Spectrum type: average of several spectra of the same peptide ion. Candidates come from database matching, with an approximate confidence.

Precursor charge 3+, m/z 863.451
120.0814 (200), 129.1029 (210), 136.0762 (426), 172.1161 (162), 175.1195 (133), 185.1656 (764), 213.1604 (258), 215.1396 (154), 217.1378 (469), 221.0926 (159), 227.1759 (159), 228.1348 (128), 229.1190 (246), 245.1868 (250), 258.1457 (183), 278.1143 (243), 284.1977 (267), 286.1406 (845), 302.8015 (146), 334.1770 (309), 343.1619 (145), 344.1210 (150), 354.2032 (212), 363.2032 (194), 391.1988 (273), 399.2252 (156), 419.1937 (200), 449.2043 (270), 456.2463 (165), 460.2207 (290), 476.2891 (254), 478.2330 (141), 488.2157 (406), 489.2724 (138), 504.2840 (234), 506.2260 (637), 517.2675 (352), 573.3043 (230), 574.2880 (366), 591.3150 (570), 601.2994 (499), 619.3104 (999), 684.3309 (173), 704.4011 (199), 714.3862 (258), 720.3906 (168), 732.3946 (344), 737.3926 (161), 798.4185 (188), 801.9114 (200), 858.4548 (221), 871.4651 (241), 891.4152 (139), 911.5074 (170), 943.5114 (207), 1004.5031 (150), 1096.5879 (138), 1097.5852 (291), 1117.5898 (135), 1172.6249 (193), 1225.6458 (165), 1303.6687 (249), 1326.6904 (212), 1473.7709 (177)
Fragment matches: 185.17 a2 | 284.20 internal GII | 213.16 b2 | 1303.67 y12 | 871.47 y8 | 858.45 y16^2+ | 129.10 y1-18 | 943.51 y18^2+ | 801.91 y15^2+ | 120.08 imm F | 258.15 y2-17 | 1473.77 y14 | 720.39 y7 | 737.39 y14^2+ | 344.12 internal NDN | 343.16 internal IND
Candidate: VINDNFGIIEGLMTTVH(me)ATTATQK
Match confidence: good, 90%
Competing matches: nothing close
PTMs: methylation on H17 | Calculated monoisotopic mass: 2587.3316 Da | Explained intensity: 22% | Bonds covered: 8 of 23 | Source protein: Glyceraldehyde-3-phosphate dehydrogenase A (gapA, P0A9B2) | Location: 161-184 | Species: Escherichia coli

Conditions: Species of origin: Escherichia coli. Precursors were fragmented using HCD.